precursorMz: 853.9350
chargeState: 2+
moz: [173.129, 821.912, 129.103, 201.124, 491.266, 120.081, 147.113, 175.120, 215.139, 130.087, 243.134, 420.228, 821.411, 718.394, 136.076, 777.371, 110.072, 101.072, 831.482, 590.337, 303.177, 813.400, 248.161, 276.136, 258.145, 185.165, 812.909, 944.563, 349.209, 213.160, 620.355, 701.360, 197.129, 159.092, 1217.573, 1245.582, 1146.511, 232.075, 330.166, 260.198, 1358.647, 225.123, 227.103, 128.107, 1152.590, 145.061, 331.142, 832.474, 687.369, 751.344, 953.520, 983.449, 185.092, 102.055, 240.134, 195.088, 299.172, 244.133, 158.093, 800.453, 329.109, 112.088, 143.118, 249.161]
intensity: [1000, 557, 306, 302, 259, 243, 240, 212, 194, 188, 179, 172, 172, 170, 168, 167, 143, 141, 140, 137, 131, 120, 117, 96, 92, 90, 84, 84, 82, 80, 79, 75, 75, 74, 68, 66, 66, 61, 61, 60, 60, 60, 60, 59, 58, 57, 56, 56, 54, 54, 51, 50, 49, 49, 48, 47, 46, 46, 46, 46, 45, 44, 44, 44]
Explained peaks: immonium Q = 101.072 | immonium E = 102.055 | y1-18 = 129.103 | y1-17 = 130.087 | y1 = 147.113 | a2 = 173.129 | b2 = 201.124 | b3-18 = 240.134 | b3 = 258.145 | y2 = 260.198 | QVA internal = 299.172 | SEL internal = 330.166 | VAC(cam) internal = 331.142 | y3 = 420.228 | y4 = 491.266 | y5 = 590.337 | y6-17 = 701.360 | y6 = 718.394 | y7 = 831.482 | y8 = 944.563
Match: TVGSSDSELIQVAC(cam)IK
Chance of being right: 99%
PTMs: carbamidomethylation on C14
Mass error: -0.1 ppm
Matched intensity: 45%
Bonds covered: 10 of 15
Species: Neurospora crassa
Measured neutral mass: 1705.855 Da
Residues whose order the peaks leave open: T1-V2, S4-E8

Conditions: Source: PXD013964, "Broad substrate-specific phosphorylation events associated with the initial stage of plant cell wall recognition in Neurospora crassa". Source species: Neurospora crassa. The protein sample was treated with trypsin for digestion. Data acquired on Q Exactive.